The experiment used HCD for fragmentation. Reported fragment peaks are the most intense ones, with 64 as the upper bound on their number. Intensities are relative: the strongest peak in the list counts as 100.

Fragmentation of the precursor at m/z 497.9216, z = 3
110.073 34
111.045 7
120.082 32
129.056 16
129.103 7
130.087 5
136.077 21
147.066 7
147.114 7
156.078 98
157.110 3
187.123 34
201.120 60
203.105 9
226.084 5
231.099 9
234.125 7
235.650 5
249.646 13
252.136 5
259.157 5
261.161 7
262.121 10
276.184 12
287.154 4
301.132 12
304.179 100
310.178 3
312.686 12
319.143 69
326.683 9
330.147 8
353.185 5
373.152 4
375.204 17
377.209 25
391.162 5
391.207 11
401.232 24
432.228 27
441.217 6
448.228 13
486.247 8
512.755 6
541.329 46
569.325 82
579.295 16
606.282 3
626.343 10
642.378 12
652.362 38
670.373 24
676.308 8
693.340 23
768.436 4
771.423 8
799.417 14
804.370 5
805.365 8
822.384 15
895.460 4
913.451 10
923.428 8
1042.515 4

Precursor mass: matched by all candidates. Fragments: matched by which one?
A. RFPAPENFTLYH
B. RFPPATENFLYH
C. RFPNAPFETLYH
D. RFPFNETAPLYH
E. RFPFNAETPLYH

B
The b and y ions that match come to 8 for A, 14 for B, 6 for C, 6 for D and 6 for E.

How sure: 0.99
Annotation:
* 110.07 = imm. H
* 120.08 = imm. F
* 136.08 = imm. Y
* 156.08 = y1
* 201.12 = b3++
* 203.11 = int(TE-CO)
* 231.10 = int(TE)
* 234.13 = int(NF-CO)
* 249.65 = b4++
* 261.16 = int(FL)
* 262.12 = int(NF)
* 276.18 = a2
* 287.15 = b2-NH3
* 301.13 = y2-H2O
* 304.18 = b2
* 319.14 = y2
* 326.68 = b6-H2O++
* 373.15 = int(ENF-H2O)
* 375.20 = int(NFL)
* 391.16 = int(ENF)
* 391.21 = b7-H2O++
* 401.23 = b3
* 432.23 = y3
* 448.23 = b8-H2O++
* 541.33 = a5
* 569.33 = b5
* 579.30 = y4
* 642.38 = a6
* 652.36 = b6-H2O
* 670.37 = b6
* 676.31 = y5-NH3
* 693.34 = y5
* 771.42 = a7
* 799.42 = b7
* 804.37 = y6-H2O
* 805.37 = y6-NH3
* 822.38 = y6
* 923.43 = y7
* 1042.52 = b9-H2O